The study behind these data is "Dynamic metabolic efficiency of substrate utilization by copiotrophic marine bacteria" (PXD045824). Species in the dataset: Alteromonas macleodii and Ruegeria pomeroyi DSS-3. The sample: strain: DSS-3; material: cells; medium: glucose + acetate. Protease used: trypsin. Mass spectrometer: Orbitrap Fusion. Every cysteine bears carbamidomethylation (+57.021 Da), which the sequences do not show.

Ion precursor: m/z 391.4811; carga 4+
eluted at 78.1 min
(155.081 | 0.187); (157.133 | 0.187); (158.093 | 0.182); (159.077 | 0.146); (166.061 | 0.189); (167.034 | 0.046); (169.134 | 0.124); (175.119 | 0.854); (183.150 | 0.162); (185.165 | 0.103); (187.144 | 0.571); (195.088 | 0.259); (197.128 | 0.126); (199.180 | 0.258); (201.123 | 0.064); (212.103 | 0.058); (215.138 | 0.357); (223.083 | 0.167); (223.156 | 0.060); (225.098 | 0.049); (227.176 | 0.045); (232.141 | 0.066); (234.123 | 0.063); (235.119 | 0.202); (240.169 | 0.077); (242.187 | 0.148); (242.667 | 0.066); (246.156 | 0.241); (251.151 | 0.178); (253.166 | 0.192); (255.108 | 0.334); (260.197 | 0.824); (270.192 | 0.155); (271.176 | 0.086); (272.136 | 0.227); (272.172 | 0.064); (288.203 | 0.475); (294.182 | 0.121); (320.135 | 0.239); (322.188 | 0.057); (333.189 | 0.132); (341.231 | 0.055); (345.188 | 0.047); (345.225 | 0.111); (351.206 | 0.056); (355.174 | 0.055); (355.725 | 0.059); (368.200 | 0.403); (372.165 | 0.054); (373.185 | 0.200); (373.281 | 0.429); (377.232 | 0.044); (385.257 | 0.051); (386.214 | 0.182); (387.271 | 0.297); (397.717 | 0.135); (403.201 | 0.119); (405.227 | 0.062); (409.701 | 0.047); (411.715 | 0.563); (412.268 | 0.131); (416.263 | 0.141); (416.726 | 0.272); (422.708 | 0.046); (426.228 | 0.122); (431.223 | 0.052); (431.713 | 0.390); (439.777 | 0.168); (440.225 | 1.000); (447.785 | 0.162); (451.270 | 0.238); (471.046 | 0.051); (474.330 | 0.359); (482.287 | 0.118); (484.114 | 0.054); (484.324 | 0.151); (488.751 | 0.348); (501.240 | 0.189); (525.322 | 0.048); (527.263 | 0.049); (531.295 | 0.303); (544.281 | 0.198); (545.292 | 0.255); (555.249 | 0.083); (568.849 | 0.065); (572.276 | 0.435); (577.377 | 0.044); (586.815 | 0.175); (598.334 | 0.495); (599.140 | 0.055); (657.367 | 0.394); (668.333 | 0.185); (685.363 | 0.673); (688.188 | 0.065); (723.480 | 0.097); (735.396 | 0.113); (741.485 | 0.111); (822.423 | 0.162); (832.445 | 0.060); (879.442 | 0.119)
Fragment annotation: 155.081: internal GP, 187.144: y3^2, 195.088: internal HG, 197.128: internal LT-H2O, 199.180: internal LL-CO, 215.138: internal LT, 223.156: internal IH-CO, 227.176: internal LL, 242.187: y2-H2O, 251.151: internal IH, 255.108: b2-NH3, 260.197: y2, 272.136: b2, 322.188: internal AIH, 345.188: a3, 355.174: b3-H2O, 373.185: b3, 373.281: y3, 386.214: internal RTQ, 403.201: b7-NH3^2, 405.227: internal IHGP, 411.715: b7^2, 431.223: b8-H2O^2, 431.713: b8-NH3^2, 439.777: y8^2, 440.225: b8^2, 474.330: y4, 488.751: b9^2, 501.240: b4, 544.281: a5, 545.292: b10^2, 555.249: b5-NH3, 572.276: b5, 586.815: b11-H2O^2, 657.367: a6, 668.333: b6-NH3, 685.363: b6, 723.480: y7-H2O, 741.485: y7, 822.423: b7, 879.442: b8
Rank 1: DRTQAIHGPLTLLK
Estimated probability: 0.99
Modifications: none
Formula: C69H119N21O20
Error: +0.8 ppm
Matched intensity: 55%
Species: Ruegeria pomeroyi